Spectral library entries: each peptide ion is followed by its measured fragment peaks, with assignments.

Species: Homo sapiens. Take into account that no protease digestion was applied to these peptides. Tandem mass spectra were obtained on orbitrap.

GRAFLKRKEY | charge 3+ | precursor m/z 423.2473
102.092 3
120.081 2 immonium F
129.103 4
136.076 24 immonium Y
165.055 3
182.081 6 y1
197.104 2 b2-NH3
293.113 1 y2-H2O
302.196 2
403.567 1
404.242 4 a4
417.245 3 precursor-H2O(3+)
432.235 6 b4
517.324 2 a5
545.322 3 b5
553.337 2
595.320 2 y4
723.416 3 y5
829.514 2 b7
940.587 3 b8-NH3
957.610 15 b8
1041.641 2
1054.606 2 y8
1058.659 9 a9
1068.642 5 b9-H2O
1069.630 5 b9-NH3
1086.646 21 b9
1104.665 78
1204.696 4
1221.721 23
1233.691 2
1250.706 14
1267.729 100 precursor
Reliability: 0.99